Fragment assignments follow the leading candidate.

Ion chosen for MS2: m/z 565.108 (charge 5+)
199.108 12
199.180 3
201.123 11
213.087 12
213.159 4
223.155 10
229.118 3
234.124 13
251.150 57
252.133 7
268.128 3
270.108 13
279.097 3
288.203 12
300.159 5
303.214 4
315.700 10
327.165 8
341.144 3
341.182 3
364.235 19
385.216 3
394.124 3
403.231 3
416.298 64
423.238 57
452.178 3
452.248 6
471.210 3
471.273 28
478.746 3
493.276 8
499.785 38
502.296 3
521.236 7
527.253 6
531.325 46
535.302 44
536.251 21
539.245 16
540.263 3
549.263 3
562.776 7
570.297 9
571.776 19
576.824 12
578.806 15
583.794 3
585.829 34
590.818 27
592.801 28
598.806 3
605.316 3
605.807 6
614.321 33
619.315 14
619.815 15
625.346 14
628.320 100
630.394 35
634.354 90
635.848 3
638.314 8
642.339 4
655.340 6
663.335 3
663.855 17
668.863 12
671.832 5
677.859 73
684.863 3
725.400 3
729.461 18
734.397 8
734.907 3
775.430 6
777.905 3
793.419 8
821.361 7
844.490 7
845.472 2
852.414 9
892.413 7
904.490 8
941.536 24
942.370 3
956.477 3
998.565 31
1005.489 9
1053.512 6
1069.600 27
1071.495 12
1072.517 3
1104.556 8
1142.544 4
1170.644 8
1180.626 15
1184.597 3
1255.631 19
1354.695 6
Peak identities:
303.214	y2
416.298	y3
531.325	y4
630.394	y5
315.700	y5^2+
729.461	y6
844.490	y7
941.536	y8
471.273	y8^2+
998.565	y9
499.785	y9^2+
1069.600	y10
535.302	y10^2+
1170.644	y11
585.829	y11^2+
634.354	y12^2+
423.238	y12^3+
452.248	y13^3+
251.150	b2
364.235	b3
493.276	b4
793.419	b7
956.477	b8
478.746	b8^2+
1184.597	b10
592.801	b10^2+
1255.631	b11
628.320	b11^2+
1354.695	b12
677.859	b12^2+
734.397	b13^2+
777.905	b14^2+
576.824	y11-H2O^2+
625.346	y12-H2O^2+
668.863	y13-H2O^2+
775.430	y15-NH3^2+
527.253	b9-H2O^2+
583.794	b10-H2O^2+
619.315	b11-H2O^2+
223.155	a2
199.108	internal-PT
201.123	internal-LS
213.087	internal-PD
213.159	internal-VL
229.118	internal-DL
270.108	internal-GPD
279.097	internal-DY
327.165	internal-PTAG
341.144	internal-AGPD
385.216	internal-DIR
394.124	internal-DYD
539.245	internal-PTAGPD
619.815	b11-H2O^2+ iso1
Plausible peptides:
- LHLEGKDYDLAVLSPTAGPDVVDIRK: 0.99
PTMs: none
Chemical formula: C126H205N33O40
Theoretical neutral mass: 2820.5022 Da
Explained intensity: 75%
Taxon: Paracoccus denitrificans
Neutral mass: 2820.504 Da
Stretches of unproven order: L1-H2, G5-D7, D9-L10, R25-K26

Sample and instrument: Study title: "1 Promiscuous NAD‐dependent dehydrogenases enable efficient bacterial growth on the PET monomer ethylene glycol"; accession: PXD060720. The material is from Paracoccus denitrificans SD1. Recorded for this sample: material: cells. The peptides come from proteins digested with trypsin. The spectra come from Orbitrap Exploris 480, and fragmentation was by HCD.